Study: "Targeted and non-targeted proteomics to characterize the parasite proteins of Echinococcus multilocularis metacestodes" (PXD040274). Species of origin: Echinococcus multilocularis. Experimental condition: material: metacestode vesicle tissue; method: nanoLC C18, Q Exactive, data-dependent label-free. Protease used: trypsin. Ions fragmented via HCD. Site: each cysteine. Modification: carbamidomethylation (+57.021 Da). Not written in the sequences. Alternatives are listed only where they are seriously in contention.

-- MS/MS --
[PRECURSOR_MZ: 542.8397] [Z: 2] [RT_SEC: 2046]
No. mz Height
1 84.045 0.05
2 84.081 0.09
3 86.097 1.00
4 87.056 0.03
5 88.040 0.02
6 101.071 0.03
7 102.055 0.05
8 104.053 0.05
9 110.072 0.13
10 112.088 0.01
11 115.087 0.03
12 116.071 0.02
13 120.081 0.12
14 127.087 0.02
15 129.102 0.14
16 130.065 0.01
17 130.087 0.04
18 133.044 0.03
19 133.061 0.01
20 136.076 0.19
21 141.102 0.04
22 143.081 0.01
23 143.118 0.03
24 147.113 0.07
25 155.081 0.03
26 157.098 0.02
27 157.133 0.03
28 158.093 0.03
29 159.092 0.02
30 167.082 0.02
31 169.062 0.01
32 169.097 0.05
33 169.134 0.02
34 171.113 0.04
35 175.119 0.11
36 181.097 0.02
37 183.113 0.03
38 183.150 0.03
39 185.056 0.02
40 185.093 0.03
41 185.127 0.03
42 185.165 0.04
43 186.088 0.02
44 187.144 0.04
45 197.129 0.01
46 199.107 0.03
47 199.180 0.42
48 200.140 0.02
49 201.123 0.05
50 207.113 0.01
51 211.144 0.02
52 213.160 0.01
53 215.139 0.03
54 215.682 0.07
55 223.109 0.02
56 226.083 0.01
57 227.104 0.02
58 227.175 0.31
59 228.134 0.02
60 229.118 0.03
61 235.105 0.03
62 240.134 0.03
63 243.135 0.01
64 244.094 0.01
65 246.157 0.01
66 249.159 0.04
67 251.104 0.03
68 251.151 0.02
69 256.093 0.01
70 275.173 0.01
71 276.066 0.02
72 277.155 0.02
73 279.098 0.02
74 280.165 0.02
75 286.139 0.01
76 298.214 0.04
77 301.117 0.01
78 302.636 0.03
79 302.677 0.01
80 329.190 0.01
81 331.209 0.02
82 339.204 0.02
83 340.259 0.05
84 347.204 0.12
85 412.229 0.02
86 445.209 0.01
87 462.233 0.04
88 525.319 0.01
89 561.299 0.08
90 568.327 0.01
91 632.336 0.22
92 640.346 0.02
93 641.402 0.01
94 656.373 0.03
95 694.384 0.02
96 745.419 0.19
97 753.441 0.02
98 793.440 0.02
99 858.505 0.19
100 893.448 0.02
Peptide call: LIILAVDATR, probability 99%
Mods: none; Cleavages seen: 7 of 9; Protein: Thioredoxin fold (A0A068YAD8); Residues: 72-81; Precursor neutral mass: 1083.665 Da; Order not shown by the fragments: A8-T9
Labelled peaks:
175.119	y1
347.204	y3
462.233	y4
561.299	y5
632.336	y6
745.419	y7
858.505	y8
227.175	b2
340.259	b3
158.093	y1-NH3
329.190	y3-H2O
199.180	a2
143.118	internal-AV-CO
157.133	internal-LA-CO
171.113	internal-AV
185.127	internal-LA
286.139	internal-AVD
298.214	internal-ILA
86.097	imm L/I
88.040	imm D
112.088	imm R-NH3